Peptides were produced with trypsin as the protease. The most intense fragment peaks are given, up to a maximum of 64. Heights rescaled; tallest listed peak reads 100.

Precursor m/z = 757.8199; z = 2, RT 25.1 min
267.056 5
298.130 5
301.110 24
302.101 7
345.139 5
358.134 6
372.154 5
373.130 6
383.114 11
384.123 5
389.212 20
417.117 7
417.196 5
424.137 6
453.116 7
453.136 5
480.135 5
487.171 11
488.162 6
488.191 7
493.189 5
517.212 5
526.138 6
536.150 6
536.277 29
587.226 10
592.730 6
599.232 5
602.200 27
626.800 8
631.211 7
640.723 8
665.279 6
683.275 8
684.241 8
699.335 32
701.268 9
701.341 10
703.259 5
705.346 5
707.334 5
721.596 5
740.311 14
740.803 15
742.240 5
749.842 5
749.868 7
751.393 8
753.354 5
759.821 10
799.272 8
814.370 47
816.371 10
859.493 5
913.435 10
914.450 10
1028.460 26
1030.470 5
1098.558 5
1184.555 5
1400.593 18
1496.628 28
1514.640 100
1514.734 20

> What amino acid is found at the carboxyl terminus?
Lysine (K)

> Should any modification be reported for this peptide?
Negative.

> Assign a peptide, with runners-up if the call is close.
NADGEDVDYFGGQK
Confidence: 99%
Close rivals: none

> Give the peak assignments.
814.370 y7; 699.335 y6; 536.277 y5; 602.200 b6; 1028.460 y9; 301.110 b3; 389.212 y4; 1400.593 y13; 487.171 b5; 913.435 y8; 701.268 b7; 684.241 b7-NH3; 799.272 b8-NH3; 358.134 b4; 373.130 int(ADGE); 665.279 y12++; 493.189 int(DVDY)

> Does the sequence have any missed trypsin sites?
No missed cleavages.

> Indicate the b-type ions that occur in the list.
b3, b4, b5, b6 and b7.

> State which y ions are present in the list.
y4, y5, y6, y7, y8, y9, y12 and y13.

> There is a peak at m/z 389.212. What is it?
The m/z 389.212 peak is y4, meaning the last 4 residues (GGQK), charge 1+.